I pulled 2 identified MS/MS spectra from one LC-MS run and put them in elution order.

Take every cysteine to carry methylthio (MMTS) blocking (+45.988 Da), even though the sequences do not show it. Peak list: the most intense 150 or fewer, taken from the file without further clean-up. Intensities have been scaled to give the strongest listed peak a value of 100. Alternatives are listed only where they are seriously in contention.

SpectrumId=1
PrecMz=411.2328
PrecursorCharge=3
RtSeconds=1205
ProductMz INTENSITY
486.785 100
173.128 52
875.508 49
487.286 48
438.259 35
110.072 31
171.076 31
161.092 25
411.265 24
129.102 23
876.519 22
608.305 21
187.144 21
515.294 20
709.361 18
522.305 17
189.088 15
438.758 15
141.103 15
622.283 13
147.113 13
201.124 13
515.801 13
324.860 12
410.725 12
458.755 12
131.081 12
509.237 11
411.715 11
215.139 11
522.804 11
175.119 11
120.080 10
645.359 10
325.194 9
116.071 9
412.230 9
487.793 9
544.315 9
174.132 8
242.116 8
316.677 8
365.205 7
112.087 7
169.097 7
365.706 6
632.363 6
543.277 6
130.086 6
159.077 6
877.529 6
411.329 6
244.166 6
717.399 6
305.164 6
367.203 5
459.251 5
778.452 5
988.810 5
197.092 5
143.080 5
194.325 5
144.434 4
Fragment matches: 486.79 y9²⁺ | 875.51 y8 | 487.29 y9²⁺ isotope | 438.26 y8²⁺ | 171.08 b2-H2O | 161.09 a2 | 129.10 y1-H2O | 876.52 y8 isotope | 522.31 y10²⁺ | 189.09 b2 | 438.76 y8²⁺ isotope | 141.10 AP-CO internal | 147.11 y1 | 324.86 y9³⁺ | 131.08 SA-CO internal | 522.80 y10²⁺ isotope | 325.19 y9³⁺ isotope | 242.12 b3-H2O | 112.09 imm(R-NH3) | 169.10 AP internal | 130.09 y1-NH3 | 159.08 SA internal | 877.53 y8 2nd isotope | 244.17 y2 | 778.45 y7
ID: TSAPPSRPPPPK
Certainty: probable, 95%
Competing matches: -
Monoisotopic mass: 1230.6721 Da
Precursor error: +3.6 ppm
Explained intensity: 53%

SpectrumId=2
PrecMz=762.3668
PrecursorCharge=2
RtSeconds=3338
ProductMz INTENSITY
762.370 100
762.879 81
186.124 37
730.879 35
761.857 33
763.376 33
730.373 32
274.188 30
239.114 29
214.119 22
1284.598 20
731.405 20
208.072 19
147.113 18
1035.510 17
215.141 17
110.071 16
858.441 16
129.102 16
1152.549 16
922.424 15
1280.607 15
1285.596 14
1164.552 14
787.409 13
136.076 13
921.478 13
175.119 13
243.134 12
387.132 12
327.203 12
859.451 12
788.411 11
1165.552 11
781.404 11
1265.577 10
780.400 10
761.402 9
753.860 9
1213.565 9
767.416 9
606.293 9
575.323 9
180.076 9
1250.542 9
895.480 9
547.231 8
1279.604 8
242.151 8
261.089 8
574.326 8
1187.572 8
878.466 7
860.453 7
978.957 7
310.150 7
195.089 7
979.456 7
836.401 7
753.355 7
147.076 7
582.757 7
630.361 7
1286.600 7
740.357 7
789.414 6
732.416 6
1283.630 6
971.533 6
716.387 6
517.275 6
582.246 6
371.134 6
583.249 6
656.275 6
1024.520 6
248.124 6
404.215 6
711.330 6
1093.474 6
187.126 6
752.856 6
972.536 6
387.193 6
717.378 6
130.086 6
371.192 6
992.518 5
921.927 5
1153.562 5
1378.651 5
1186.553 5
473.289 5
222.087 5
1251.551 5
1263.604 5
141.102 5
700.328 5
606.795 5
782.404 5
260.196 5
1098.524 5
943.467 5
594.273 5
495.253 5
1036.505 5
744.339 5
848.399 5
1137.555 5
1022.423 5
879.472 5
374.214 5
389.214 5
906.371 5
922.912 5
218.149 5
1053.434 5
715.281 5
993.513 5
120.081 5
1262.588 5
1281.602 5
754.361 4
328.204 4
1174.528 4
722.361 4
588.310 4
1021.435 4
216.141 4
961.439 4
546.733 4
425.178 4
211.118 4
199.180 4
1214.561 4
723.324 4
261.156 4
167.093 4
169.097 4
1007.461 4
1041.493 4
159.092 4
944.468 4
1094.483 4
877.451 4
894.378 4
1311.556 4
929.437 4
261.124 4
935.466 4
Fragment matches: 762.37 prec²⁺ | 762.88 prec²⁺ isotope | 730.88 prec-CH4SO²⁺ isotope | 763.38 prec²⁺ 2nd isotope | 730.37 prec-CH4SO²⁺ | 274.19 y2 | 110.07 imm(H) | 175.12 y1 | 387.13 b3 | 753.86 prec-NH3²⁺ | 767.42 y6 | 1250.54 b10 | 895.48 y7 | 753.36 prec-H2O²⁺ | 630.36 y5 | 517.28 y4 | 1024.52 y8 | 1186.55 b10-CH4SO | 222.09 b2-H2O | 1251.55 b10 isotope | 943.47 b8-CH4SO | 389.21 y3 | 754.36 prec-NH3²⁺ isotope | 1007.46 b8 | 944.47 b8-CH4SO isotope | 877.45 y7-H2O | 894.38 b7
ID: (-17.03)-QQM(+15.99)LEQHLQDVR
Certainty: probable, 90%
Competing matches: -
Monoisotopic mass: 1522.7198 Da
Precursor error: -0.5 ppm
Explained intensity: 32%
Likely interfering peptide: LQELNQVHDSLTQ/2 at m/z 762.89, with 147.08 y1 | 242.15 b2 | 248.12 y2 | 371.19 b3 | 700.33 y6 | 1041.49 y9 | 1283.63 y11

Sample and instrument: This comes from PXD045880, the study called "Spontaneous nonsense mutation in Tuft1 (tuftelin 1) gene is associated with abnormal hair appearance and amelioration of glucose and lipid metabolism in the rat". This one is from Rattus norvegicus. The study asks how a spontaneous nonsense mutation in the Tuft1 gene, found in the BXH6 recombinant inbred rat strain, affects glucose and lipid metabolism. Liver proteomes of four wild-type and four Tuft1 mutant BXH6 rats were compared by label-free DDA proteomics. The sample: strain: BXH6 recombinant inbred; material: liver; genotype: Tuft1 nonsense mutant. Cleavage enzyme: trypsin. Fragmentation by HCD; spectra measured on Orbitrap Exploris 480.